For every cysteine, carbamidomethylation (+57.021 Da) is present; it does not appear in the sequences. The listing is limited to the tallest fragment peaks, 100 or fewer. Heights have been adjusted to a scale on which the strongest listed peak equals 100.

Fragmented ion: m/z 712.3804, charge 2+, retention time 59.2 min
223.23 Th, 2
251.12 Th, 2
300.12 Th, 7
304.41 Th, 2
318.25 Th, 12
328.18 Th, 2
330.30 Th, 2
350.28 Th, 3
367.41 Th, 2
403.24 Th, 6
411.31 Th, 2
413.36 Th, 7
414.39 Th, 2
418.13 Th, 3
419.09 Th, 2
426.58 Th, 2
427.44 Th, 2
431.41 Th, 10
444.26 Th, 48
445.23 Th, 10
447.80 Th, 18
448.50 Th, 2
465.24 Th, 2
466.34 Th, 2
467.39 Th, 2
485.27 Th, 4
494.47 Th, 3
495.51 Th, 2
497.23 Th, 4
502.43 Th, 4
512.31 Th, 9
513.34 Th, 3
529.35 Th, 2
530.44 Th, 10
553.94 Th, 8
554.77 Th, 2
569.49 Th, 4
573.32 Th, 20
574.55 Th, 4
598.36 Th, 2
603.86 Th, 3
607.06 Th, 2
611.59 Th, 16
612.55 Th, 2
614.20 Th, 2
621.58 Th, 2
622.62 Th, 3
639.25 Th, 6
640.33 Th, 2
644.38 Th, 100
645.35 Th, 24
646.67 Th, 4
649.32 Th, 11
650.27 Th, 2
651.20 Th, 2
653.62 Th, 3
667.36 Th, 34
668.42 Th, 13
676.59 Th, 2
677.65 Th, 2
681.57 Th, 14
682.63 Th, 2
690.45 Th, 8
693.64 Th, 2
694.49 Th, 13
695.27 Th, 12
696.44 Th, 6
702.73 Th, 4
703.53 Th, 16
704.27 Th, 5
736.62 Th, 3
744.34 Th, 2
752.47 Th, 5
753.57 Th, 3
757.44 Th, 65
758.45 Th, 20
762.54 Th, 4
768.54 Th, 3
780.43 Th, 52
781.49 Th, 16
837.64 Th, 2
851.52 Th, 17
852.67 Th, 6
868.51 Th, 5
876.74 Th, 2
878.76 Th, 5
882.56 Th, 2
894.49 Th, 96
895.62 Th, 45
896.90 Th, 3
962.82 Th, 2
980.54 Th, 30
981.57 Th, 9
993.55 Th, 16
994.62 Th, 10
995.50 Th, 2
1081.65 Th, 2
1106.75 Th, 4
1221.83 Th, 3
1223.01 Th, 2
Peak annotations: y4 at 444.26; y5 at 573.32; y6 at 644.38; y7 at 757.44; y8 at 894.49; y8++ at 447.80; y9 at 993.55; y10 at 1106.75; y10++ at 553.94; y11++ at 611.59; b3 at 318.25; b4 at 431.41; b5 at 530.44; b6 at 667.36; b7 at 780.43; b8 at 851.52; b9 at 980.54; b3-H2O at 300.12; b4-H2O at 413.36; b5-H2O at 512.31; b6-H2O at 649.32; a4 at 403.24; a7 at 752.47; parent-H2O++ at 703.53; b4-H2O isotope at 414.39; y4 isotope at 445.23; b5-H2O isotope at 513.34; y6 isotope at 645.35; b6-H2O isotope at 650.27; b6 isotope at 668.42; y7 isotope at 758.45; b7 isotope at 781.49; b8 isotope at 852.67; y8 isotope at 895.62; b9 isotope at 981.57; y9 isotope at 994.62
Match: TTDLVHIAEPTAR
Confidence: 99%
Elemental formula: C61H102N18O21; Bond coverage: 8 of 12; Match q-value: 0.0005; Protein's organism: Thermaerobacillus caldiproteolyticus; Order taken from the database: P10-R13

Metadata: Taxon: Thermaerobacillus caldiproteolyticus. The sample: strain: 1A02591; material: culture supernatant (secretome); medium: casein medium (0.3% casein, 0.2% yeast extract, artificial seawater, pH 7.5); time: 12 h growth at 55°C; extract: TCA/acetone precipitated proteins, trypsin digest; genome: JAEILW000000000. enzyme=trypsin. Fragment spectra were generated by CID and measured on LTQ Orbitrap Elite. Low-resolution MS/MS; allow 0.5 m/z on fragment masses.